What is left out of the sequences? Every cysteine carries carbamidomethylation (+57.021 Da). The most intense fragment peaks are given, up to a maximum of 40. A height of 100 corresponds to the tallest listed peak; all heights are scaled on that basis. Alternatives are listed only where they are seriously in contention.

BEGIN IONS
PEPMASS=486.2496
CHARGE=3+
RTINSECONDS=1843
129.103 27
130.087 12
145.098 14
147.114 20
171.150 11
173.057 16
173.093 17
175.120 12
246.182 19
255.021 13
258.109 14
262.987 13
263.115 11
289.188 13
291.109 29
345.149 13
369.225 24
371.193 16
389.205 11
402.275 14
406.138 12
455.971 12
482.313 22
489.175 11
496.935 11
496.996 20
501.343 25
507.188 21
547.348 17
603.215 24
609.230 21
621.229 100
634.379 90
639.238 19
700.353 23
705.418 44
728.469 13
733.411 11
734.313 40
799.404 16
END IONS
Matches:
#1 [+42.0106]-HEDTNLASSTIVK 99%
Mods: acetylation on the N-terminus
Chemical formula: C61H101N17O24
Monoisotopic mass: 1455.7205 Da
Error: +4.4 ppm
Bond coverage: 6 of 12
Organism: Homo sapiens
Neutral mass: 1455.727 Da
Marked peaks: y1 at 147.114 | y2 at 246.182 | y5 at 547.348 | y6 at 634.379 | y7 at 705.418 | b5 at 639.238 | y1-H2O at 129.103 | y1-NH3 at 130.087 | b2-H2O at 291.109 | b3-H2O at 406.138 | b4-H2O at 507.188 | b5-H2O at 621.229 | b6-H2O at 734.313 | internal-SSTI at 389.205

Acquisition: This sample is of Homo sapiens origin. Digestion: trypsin. Spectra were acquired by HCD fragmentation.